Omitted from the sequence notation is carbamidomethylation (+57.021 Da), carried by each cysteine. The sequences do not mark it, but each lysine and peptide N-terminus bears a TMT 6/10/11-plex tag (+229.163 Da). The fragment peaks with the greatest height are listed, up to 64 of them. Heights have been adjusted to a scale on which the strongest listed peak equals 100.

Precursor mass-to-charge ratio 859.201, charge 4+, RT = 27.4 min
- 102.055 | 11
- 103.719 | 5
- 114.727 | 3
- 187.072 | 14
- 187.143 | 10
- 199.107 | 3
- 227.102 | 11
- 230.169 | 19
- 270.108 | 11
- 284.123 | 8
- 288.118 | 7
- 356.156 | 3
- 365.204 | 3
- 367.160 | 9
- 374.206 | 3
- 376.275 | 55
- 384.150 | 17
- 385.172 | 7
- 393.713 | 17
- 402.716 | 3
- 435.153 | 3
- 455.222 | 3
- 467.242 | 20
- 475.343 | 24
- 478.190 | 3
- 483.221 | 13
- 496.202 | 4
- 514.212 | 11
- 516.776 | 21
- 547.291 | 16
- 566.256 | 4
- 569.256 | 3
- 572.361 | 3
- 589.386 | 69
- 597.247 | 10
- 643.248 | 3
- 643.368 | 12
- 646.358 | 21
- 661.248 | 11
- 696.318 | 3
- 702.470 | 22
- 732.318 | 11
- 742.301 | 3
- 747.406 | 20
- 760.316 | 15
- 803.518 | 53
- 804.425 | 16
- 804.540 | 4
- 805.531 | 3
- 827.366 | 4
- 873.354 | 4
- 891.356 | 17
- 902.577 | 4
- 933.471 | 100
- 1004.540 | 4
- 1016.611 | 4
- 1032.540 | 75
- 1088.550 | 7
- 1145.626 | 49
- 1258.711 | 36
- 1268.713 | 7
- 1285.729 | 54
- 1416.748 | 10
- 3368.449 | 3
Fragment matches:
mz,ion
376.275,y1
475.343,y2
589.386,y3
702.470,y4
803.518,y5
902.577,y6
1285.729,y10
643.368,y10²⁺
1088.550,y18²⁺
547.291,b3
646.358,b4
747.406,b5
804.425,b6
933.471,b7
1032.540,b8
1145.626,b9
1258.711,b10
572.361,y3-NH3
1268.713,y10-NH3
1004.540,a8
187.072,int. GE
199.107,int. PE-CO
227.102,int. PE
270.108,int. PGD
284.123,int. PEG
288.118,int. TGE
384.150,int. PGDN
385.172,int. PEGT
435.153,int. GTEM[+15.9949]
483.221,int. PGDNV
514.212,int. PEGTE
661.248,int. PEGTEM[+15.9949]
102.055,immonium E
230.169,cleaved tag
Match: TTDVTGEVILPEGTEM[+15.9949]VMPGDNVTINVK
Assignment confidence: moderate, 80%
Lower-ranked matches: TTDVTGEVILPEGTEMVM[+15.9949]PGDNVTINVK (very weak, 15%)
The fragments leave the site open.
Precursor neutral mass: 3432.775 Da

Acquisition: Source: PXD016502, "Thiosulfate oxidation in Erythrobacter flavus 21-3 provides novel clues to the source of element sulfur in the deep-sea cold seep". Sample species: Qipengyuania flava. Cells lysed in 8 M urea with sonication, reduced, alkylated and digested with trypsin; TMT labelled; high-pH reversed-phase fractionation into 18 fractions; nanoLC-MS/MS on a Q Exactive Plus with an EASY-nLC 1000. Sample details: strain: 21-3; genome: CP032228; material: cells; genotype: wild type; medium: 2216E marine broth in artificial seawater. Digestion enzyme: trypsin. How were the spectra acquired? On Q Exactive Plus, using HCD.